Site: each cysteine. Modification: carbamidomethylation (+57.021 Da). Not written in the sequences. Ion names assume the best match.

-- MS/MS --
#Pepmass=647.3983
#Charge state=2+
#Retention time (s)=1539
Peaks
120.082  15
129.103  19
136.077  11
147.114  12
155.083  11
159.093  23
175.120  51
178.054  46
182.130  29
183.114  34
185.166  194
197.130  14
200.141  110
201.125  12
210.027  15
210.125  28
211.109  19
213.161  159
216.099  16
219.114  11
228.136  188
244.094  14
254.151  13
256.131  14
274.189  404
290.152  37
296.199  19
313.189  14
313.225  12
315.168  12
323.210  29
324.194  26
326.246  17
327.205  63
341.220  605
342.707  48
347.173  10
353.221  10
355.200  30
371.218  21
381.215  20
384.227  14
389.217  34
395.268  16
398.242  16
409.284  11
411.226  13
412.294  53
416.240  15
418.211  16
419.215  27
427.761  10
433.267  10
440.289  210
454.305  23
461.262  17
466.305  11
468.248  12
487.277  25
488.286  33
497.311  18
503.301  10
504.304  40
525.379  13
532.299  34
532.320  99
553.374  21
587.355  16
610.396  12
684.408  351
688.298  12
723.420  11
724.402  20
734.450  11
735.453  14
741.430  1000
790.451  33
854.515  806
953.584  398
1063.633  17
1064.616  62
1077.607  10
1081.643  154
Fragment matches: y1 +R = 175.120 | y2 +V = 274.189 | y3 +D = 389.217 | y4 +V = 488.286 | y5 +V = 587.355 | y6 +P = 684.408 | y6 2+ = 342.707 | y7 +G = 741.430 | y7 2+ = 371.218 | y8 +I = 854.515 | y8 2+ = 427.761 | y9 +V = 953.584 | y10 +Q = 1081.643 | b2 +IV = 213.161 | b3 +Q = 341.220 | b4 +V = 440.289 | b5 +I = 553.374 | b6 +G = 610.396 | y7-H2O = 723.420 | y7-NH3 = 724.402 | y10-H2O = 1063.633 | y10-NH3 = 1064.616 | y10-H2O 2+ = 532.320 | b3-H2O = 323.210 | b3-NH3 = 324.194 | a2 = 185.166 | a3 = 313.225 | a4 = 412.294 | a5 = 525.379 | int. GP = 155.083 | int. PV = 197.130 | int. VQ-CO = 200.141 | int. VQ = 228.136 | int. GPV = 254.151 | int. PVV = 296.199 | int. VQV = 327.205 | int. GPVV = 353.221 | int. QVIG = 398.242 | int. PVVD = 411.226
Best candidate: IVQVIGPVVDVR
Certainty: 0.99
Error: +0.3 ppm; Specificity: one end was not made by the enzyme; Order taken from the database: I1-V2

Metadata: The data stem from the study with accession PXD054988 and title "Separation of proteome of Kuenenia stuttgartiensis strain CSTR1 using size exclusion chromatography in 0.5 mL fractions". The material is from Candidatus Kuenenia stuttgartensis. The sample: run type: fraction series; strain: CSTR1; material: cell extract; extract: size exclusion fraction F3 (0.5 mL); fraction: F3. Proteolytic enzyme: trypsin. Data were collected with HCD fragmentation on Orbitrap Fusion.